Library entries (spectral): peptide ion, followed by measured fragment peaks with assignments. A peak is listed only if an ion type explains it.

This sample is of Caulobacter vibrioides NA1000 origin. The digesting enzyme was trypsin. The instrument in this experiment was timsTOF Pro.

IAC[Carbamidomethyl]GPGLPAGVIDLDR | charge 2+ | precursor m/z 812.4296
325.188 3.7 (int. GPGL)
345.155 4.8 (b3)
372.136 3.2 (int. C[Carbamidomethyl]GPG)
402.179 5.8 (b4)
518.256 7.3 (y4)
528.261 6.5 (a6)
556.253 18.8 (b6)
611.845 4.7 (y12^2+)
631.341 11.4 (y5)
640.343 30.2 (y13^2+)
651.327 8.8 (b7-H2O)
669.337 51.9 (b7)
787.434 11.8 (y7)
837.429 5.8 (b9)
858.475 3.8 (y8)
937.506 4.7 (y9-H2O)
955.520 100.0 (y9)
1222.671 4.4 (y12)
1279.695 14.4 (y13)
1439.729 21.6 (y14)
1510.775 4.9 (y15)
1623.845 34.2 (prec)
Posterior probability: 99%

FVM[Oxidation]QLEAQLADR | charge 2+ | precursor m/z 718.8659
361.180 19.3 (y3)
394.183 56.1 (b3)
474.265 42.5 (y4)
595.805 23.7 (y10^2+)
602.328 37.4 (y5)
618.288 25.9 (b5-NH3)
673.366 21.4 (y6)
802.406 100.0 (y7)
915.484 22.6 (y8)
Posterior probability: 99%

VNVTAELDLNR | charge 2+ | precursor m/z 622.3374
313.189 25.1 (b3)
517.275 40.5 (y4)
630.359 67.9 (y5)
759.401 100.0 (y6)
830.444 97.2 (y7)
913.469 30.4 (y8-H2O)
1030.566 30.2 (y9)
Posterior probability: 99%